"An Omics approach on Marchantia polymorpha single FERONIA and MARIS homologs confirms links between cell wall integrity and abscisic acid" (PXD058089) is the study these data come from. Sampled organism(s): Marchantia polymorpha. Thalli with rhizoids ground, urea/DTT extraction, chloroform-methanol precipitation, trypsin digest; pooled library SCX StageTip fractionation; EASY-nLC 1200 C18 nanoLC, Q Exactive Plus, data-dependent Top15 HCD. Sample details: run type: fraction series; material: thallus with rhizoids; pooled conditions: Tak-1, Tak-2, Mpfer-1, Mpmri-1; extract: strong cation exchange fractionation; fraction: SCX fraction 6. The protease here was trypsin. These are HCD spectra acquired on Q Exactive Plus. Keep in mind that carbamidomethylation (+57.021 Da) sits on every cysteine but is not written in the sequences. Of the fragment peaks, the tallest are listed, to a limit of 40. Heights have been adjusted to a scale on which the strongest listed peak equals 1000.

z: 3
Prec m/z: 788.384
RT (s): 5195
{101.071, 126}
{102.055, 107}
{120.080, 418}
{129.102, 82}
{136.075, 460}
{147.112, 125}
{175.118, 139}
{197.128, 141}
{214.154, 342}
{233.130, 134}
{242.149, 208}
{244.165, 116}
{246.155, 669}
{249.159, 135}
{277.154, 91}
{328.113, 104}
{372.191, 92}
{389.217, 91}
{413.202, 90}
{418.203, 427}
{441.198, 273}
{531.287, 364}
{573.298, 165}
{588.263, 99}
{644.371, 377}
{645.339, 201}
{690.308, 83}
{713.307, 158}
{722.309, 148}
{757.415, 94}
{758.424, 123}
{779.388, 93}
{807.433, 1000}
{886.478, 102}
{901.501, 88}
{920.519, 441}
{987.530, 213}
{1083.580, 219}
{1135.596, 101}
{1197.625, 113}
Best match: QIFSSAEQM[Oxidation]QNYIYLIGDAR - secure, 99%
Monoisotopic mass: 2362.1263 Da
Intensity explained: 68%
Cleavages seen: 11 of 19
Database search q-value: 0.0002
Organism: Marchantia polymorpha
Measured neutral mass: 2362.130 Da
Peaks accounted for:
m/z 101.07: a1
m/z 102.06: E immonium
m/z 120.08: F immonium
m/z 136.08: Y immonium
m/z 175.12: y1
m/z 214.15: a2
m/z 242.15: b2
m/z 246.16: y2
m/z 249.16: YI-28 internal
m/z 277.15: YI internal
m/z 372.19: b3-17
m/z 389.22: b3
m/z 418.20: y4
m/z 531.29: y5
m/z 644.37: y6
m/z 807.43: y7
m/z 920.52: y8
m/z 1083.58: y9
m/z 1197.63: y10